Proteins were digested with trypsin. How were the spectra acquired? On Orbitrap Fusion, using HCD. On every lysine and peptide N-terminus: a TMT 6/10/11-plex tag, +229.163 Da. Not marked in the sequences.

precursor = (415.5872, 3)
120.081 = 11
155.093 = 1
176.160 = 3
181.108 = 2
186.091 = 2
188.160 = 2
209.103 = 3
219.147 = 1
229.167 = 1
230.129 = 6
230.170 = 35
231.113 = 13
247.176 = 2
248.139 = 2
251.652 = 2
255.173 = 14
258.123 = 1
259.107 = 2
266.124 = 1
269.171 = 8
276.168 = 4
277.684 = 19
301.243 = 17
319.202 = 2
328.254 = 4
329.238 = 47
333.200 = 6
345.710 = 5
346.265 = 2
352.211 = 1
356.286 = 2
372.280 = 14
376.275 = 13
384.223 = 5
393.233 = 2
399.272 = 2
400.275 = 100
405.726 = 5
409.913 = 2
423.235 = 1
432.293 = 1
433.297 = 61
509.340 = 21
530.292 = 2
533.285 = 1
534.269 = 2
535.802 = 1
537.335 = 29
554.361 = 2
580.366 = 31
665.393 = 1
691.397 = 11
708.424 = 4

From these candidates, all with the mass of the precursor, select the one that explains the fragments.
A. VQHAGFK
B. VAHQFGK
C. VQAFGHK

Best fit: B
Totals of matched b and y ions: 5 for A, 10 for B and 2 for C.

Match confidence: secure
Peak labels: 120.08: Imm-F, 181.11: int AH-CO, 209.10: int AH, 230.17: cleaved tag, 266.12: int HQ, 269.17: b3++, 301.24: a1, 329.24: b1, 333.20: b4++, 372.28: a2, 376.28: y1, 400.28: b2, 409.91: precursor-NH3+++, 433.30: y2, 509.34: a3, 537.34: b3, 580.37: y3, 665.39: b4, 691.40: y4-NH3, 708.42: y4